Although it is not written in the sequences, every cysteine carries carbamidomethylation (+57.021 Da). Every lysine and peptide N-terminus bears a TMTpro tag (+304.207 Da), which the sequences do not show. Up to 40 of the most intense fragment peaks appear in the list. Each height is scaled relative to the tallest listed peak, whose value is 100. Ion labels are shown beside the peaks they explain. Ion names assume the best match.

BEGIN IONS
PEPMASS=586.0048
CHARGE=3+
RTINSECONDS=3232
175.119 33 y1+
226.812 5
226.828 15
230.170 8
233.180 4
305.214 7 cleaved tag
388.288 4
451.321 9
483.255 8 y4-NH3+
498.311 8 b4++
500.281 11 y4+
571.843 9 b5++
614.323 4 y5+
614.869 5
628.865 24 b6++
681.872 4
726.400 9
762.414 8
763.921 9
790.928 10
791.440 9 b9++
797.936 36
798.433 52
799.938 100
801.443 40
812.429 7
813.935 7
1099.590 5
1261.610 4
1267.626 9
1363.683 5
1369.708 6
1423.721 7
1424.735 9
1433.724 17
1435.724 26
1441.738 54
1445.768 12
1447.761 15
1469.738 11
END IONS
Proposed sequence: NSGKFNPLDR - good, 90%
Formula: C65[13C]14H128N18[15N]4O22
Monoisotopic mass: 1754.9925 Da
Share of listed intensity explained: 18%
Cleavages seen: 4 of 9
Residues whose order the peaks leave open: N1-K4, P7-D9

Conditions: Proteolysis was carried out with trypsin. Source instrument: Orbitrap Fusion Lumos.